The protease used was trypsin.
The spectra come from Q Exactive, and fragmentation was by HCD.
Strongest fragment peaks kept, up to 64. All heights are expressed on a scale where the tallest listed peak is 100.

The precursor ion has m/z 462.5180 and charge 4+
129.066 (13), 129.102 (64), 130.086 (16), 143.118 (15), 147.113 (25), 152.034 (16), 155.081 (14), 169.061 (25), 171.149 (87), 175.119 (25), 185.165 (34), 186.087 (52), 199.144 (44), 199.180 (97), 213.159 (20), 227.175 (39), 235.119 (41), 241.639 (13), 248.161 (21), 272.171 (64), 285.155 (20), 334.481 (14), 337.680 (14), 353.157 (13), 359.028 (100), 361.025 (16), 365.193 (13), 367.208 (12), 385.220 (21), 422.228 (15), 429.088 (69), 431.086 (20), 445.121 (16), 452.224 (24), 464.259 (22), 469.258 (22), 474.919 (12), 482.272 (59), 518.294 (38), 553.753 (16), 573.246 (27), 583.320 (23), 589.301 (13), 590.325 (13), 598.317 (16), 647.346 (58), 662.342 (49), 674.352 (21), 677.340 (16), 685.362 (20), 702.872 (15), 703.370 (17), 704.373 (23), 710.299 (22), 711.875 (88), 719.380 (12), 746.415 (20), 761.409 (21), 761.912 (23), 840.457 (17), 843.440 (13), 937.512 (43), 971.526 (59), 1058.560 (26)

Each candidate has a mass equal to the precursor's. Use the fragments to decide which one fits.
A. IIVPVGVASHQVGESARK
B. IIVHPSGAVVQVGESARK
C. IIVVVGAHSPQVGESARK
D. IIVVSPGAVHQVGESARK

Option C. Matches among the b and y ions: 6 for A, 6 for B, 12 for C and 8 for D.

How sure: 0.99
Peak annotations: {"147.113": "y1", "590.325": "y5", "647.346": "y6", "746.415": "y7", "971.526": "y9", "1058.560": "y10", "598.317": "y11++", "662.342": "y13++", "711.875": "y14++", "474.919": "y14+++", "761.409": "y15++", "227.175": "b2", "129.102": "y1-H2O", "130.086": "y1-NH3", "365.193": "y7-NH3++", "589.301": "y11-H2O++", "702.872": "y14-H2O++", "199.180": "a2", "285.155": "internal QVG", "353.157": "internal GAHS", "703.370": "y14-H2O++ isotope", "761.912": "y15++ isotope"}